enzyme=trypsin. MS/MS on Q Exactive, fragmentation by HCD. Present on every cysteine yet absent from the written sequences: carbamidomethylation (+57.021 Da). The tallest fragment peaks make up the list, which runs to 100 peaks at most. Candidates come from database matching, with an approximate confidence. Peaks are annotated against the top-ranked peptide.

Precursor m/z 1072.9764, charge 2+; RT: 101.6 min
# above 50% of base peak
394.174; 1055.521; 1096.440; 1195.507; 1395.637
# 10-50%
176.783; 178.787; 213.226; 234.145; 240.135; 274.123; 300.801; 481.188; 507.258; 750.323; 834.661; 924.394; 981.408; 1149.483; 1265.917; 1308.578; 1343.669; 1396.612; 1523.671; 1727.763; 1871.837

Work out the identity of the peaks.
234.145 → y2
394.174 → y3
507.258 → y4
924.394 → y7
981.408 → y8
1096.440 → y9
1195.507 → y10
1308.578 → y11
1395.637 → y12
1523.671 → y13
1727.763 → y15
1871.837 → y17
274.123 → b2
750.323 → b7

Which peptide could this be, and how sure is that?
{"LCGSGFQSIVS[Formyl]GCQEICSK": 0.90}

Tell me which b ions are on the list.
b2 and b7.